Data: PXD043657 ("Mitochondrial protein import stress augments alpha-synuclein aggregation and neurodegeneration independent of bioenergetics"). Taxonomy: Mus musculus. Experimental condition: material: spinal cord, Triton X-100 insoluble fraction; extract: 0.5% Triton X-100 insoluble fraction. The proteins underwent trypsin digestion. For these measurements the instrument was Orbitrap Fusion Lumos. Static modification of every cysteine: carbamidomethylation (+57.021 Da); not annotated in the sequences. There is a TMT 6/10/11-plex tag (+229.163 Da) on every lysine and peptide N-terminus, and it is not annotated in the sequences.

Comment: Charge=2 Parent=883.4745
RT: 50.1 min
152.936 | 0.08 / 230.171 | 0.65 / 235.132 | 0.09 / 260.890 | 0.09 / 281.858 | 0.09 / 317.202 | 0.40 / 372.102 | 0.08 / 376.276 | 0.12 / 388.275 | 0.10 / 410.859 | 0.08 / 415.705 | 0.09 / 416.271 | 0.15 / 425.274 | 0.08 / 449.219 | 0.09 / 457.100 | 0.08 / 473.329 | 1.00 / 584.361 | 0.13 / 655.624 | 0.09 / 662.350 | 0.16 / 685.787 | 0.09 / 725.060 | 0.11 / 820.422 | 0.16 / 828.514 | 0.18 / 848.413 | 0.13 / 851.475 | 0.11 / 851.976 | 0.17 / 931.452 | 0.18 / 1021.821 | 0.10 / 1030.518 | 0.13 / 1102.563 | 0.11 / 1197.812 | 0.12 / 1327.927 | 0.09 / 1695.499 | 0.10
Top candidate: SVNCGTM[+15.9949]VAQPK
Confidence: strong, 90%
Modifications: oxidation on M7 | Elemental formula: C68[13C]8H130N18[15N]2O23S2 | Theoretical neutral mass: 1764.9268 Da | Matched intensity: 63% | Bond coverage: 5 of 11 | Protein: Septin (Septin7, E9Q1G8) | Location: 14-25 | Taxon: Mus musculus | Order taken from the database: N3-T6, M7-Q10
Ions assigned:
tag ion 230.171
b1 317.202
y1 376.276
a2 388.275
b2 416.271
y2 473.329
y3-NH3 584.361
a6 820.422
b6 848.413
p-CH4SO 2+ 851.475
p-CH4SO 2+ 13C 851.976
b7-CH4SO 931.452
b8-CH4SO 1030.518